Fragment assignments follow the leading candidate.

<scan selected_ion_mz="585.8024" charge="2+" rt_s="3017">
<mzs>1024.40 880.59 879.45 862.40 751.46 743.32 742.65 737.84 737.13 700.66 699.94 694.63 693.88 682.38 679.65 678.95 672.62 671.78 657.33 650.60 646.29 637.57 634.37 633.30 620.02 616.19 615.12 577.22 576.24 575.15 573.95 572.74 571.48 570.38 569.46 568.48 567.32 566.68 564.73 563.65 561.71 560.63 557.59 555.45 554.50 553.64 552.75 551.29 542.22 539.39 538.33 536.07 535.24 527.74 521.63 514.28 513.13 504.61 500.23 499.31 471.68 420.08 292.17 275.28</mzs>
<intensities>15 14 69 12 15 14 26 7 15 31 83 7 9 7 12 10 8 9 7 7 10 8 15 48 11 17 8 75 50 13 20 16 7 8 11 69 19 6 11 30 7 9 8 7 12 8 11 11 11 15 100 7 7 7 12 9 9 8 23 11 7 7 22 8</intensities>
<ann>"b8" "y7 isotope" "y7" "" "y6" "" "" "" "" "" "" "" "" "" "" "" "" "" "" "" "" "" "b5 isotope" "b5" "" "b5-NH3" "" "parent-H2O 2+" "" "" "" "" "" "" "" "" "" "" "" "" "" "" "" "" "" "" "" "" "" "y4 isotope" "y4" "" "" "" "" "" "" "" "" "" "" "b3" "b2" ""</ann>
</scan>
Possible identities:
#1 YQQNVPFFK - 99%
PTMs: none; Theoretical neutral mass: 1169.5869 Da; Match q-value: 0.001; Precursor neutral mass: 1169.590 Da; Stretches of unproven order: Y1-Q2, N4-V5, P6-F8

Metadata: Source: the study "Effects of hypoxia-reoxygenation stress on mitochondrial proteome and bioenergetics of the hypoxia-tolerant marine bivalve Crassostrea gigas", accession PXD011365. Species sampled: Magallana gigas. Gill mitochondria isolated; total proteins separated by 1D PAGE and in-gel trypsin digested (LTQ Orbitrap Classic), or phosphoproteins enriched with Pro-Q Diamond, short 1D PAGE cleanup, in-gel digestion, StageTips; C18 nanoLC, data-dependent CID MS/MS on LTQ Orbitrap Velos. For digestion, trypsin was used. Method used for fragmentation: CID. Fragments were measured at unit resolution, so match them within 0.5 m/z.